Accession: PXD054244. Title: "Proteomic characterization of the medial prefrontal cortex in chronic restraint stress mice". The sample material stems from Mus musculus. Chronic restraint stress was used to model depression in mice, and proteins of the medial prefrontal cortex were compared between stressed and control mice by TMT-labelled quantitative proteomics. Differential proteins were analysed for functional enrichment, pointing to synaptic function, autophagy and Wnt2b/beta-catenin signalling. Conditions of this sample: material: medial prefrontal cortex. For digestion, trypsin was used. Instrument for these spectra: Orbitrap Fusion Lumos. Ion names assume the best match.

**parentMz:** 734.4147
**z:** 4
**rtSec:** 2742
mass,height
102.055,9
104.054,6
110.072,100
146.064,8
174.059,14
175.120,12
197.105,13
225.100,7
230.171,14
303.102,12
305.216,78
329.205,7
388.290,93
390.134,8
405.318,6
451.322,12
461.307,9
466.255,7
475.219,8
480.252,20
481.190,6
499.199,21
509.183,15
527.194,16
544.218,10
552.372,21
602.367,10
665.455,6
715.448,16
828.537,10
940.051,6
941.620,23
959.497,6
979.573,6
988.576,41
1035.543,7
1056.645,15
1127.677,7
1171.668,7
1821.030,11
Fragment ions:
mz,ion
175.120,y(1)+ +R
602.367,y(5)+
715.448,y(6)+ +L
828.537,y(7)+ +I
941.620,y(8)+ +L
1056.645,y(9)+ +D
1171.668,y(10)+ +D
940.051,y(14)++
988.576,y(15)++ +P
174.059,b(1)+ +(+42.01)-M
303.102,b(2)+ +E
390.134,b(3)+ +S
527.194,b(4)+ +H
959.497,b(5)+ +K(+304.21)
480.252,b(5)++
979.573,y(15)-H2O++
509.183,b(4)-H2O+
146.064,a(1)+
499.199,a(4)+
197.105,internal SH-CO
225.100,internal SH
102.055,imm. E
104.054,imm. M
110.072,imm. H
305.216,intact tag
Proposed peptide: (+42.01)-MESHK(+304.21)PSTSK(+304.21)DDLILNIISR 99%
Modified residues: acetylation on the N-terminus, a TMTpro tag on K5 and a TMTpro tag on K10; Explained intensity: 68%; Cleavages seen: 13 of 19; Protein match: Transmembrane protein 126A (Tmem126a, Q9D8Y1); Organism: Mus musculus; Measured neutral mass: 2933.630 Da; Residues whose order the peaks leave open: S7-K10, N16-S19